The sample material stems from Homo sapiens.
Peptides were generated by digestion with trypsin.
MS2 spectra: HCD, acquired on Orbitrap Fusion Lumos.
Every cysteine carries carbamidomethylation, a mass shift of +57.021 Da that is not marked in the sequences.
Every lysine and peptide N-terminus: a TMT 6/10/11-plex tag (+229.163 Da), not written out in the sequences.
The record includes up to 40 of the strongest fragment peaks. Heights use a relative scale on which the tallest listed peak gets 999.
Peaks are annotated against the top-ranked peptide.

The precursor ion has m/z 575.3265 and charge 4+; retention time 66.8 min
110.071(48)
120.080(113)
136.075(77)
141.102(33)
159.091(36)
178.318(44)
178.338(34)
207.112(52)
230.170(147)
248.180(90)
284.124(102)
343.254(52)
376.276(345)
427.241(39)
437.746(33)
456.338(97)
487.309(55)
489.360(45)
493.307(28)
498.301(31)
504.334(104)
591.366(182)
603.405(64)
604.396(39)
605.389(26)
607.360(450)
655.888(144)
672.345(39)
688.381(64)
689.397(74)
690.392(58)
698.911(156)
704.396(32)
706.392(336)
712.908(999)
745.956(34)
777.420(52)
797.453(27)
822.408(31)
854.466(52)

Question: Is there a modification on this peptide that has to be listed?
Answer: No, none.

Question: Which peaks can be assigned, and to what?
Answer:
376.276  y1 +K
504.334  y2 +Q
591.366  y3 +S
706.392  y4 +D
437.746  y6^2+ +PA
343.254  b1 +L
456.338  b2 +I
603.405  b3 +F
493.307  b6^2+ +PER
607.360  b8^2+ +ID
655.888  b9^2+ +P
712.908  b10^2+ +N
854.466  b13^2+ +PAD
487.309  y2-NH3
688.381  y4-H2O
704.396  b10-NH3^2+
284.124  internal PAD
120.080  Imm-F
230.170  tag ion

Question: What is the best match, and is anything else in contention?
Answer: {"LIFPERIDPNPADSQK": "very high"}

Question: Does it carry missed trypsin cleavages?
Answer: The count is 1, after R6.

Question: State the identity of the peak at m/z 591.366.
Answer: It is y3 at m/z 591.366: the last 3 residues (SQK), charge 1+.

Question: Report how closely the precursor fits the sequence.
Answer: The m/z calculates to 575.3269, so the error is -0.7 ppm.

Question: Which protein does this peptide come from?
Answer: TIP41-like protein (TIPRL, O75663), residues 252 to 267.